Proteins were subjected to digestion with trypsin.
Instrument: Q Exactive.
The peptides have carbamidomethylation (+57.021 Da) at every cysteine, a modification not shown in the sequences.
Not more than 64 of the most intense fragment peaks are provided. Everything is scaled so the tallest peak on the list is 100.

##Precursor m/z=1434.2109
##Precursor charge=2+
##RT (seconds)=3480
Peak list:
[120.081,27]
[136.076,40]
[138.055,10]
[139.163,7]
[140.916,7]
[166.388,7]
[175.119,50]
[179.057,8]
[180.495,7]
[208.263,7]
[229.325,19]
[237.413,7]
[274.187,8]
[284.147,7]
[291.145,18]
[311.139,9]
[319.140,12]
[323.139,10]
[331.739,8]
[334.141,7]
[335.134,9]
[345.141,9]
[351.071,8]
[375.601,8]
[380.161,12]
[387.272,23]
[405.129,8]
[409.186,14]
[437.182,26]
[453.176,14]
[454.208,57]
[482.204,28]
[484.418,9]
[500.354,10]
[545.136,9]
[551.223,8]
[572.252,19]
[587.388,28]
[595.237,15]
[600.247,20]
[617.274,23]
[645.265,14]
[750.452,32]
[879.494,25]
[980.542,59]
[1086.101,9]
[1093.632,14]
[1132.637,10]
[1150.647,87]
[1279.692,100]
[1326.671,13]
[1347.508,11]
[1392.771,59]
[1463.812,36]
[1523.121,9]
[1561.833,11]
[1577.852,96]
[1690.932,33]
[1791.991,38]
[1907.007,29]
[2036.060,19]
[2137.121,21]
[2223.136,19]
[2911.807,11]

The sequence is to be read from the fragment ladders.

With a charge of 2+, the precursor at m/z 1434.2109 amounts to 2866.407 Da as a neutral molecule.

y ladder as read from the C-terminus, with water plus a proton (19.018) as the base:
y1 175.119: +156.101 = R
y2 274.187: +99.068 = V
y3 387.272: +113.085 = L/I
y4 500.354: +113.082 = L/I
y5 587.388: +87.034 = S
y6 750.452: +163.064 = Y
y7 879.494: +129.042 = E
y8 980.542: +101.048 = T
y9 1093.632: +113.090 = L/I
y10 1150.647: +57.015 = G
y11 1279.692: +129.045 = E
y12 1392.771: +113.079 = L/I
y13 1463.812: +71.041 = A
y14 1577.852: +114.040 = N
y15 1690.932: +113.080 = L/I
y16 1791.991: +101.059 = T
y17 1907.007: +115.016 = D
y? 2223.136: +316.129 = tentatively C(+57.02) + R, order unknown
End of the y ladder to MH+: 644.28 = an open gap

Stepping through the b ions from the N-terminus, beginning from a proton (1.007):
b? 335.134: +334.127 = an open gap
b? 482.204: +147.070 = F
b? 645.265: +163.061 = Y

That gives <gap 334.127>FY<gap 316.129>DTLNALEGLTEYSLLVR; these steps do not settle the rest. Each L may be isoleucine.

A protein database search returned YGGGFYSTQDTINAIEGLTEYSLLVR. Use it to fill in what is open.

YGGG accounts for the 334.127 gap (calc. 334.128).
STQ accounts for the 316.129 gap (calc. 316.138).
Whole peptide: calculated 2866.403 Da, measured 2866.407.

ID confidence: 0.99
Fragment matches: 120.081 = Imm-F, 136.076 = Imm-Y, 175.119 = y1+, 274.187 = y2+, 311.139 = FY internal, 319.140 = GGGF internal, 335.134 = b4+, 345.141 = TQD internal, 387.272 = y3+, 454.208 = a5+, 482.204 = b5+, 500.354 = y4+, 587.388 = y5+, 617.274 = a6+, 645.265 = b6+, 750.452 = y6+, 879.494 = y7+, 980.542 = y8+, 1093.632 = y9+, 1132.637 = y10-H2O+, 1150.647 = y10+, 1279.692 = y11+, 1392.771 = y12+, 1463.812 = y13+, 1577.852 = y14+, 1690.932 = y15+, 1791.991 = y16+, 1907.007 = y17+, 2223.136 = y20+